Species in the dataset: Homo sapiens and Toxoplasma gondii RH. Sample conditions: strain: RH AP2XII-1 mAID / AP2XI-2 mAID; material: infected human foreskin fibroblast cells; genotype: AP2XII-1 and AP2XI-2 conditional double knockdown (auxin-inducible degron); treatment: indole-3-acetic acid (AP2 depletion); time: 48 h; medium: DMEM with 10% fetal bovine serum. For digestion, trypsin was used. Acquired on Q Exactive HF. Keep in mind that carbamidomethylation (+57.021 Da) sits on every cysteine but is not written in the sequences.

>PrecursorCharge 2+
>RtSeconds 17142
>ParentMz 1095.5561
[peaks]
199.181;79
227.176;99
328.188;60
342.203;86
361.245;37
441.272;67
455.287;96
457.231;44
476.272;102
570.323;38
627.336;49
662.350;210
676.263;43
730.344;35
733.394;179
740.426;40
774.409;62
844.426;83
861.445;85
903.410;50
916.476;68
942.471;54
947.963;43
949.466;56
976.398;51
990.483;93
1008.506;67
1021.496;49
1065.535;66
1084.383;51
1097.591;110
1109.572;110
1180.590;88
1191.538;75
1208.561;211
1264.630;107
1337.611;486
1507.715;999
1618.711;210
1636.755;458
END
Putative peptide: ILLDVEGLEW(+31.99)EQAWDLTK - 90%
Elemental formula: C100H152N22O33 | Calculated monoisotopic mass: 2189.0892 Da | Precursor mass error: +3.8 ppm | Intensity explained: 76% | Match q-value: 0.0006 | From protein: Alpha-1,4 glucan phosphorylase (BN1205_094750, A0A125YFU7) | Stretches of unproven order: L3-D4, L16-K18
Marked peaks:
199.181,a2
227.176,b2
328.188,int(LDV)
342.203,int(LLD)
361.245,y3
441.272,int(LLDV)
455.287,b4
457.231,int(LDVE)
476.272,y4
662.350,y5
733.394,y6
740.426,b7
844.426,y7-17
861.445,y7
990.483,y8
1191.538,y9-17
1208.561,y9
1337.611,y10
1507.715,y12
1618.711,y13-18
1636.755,y13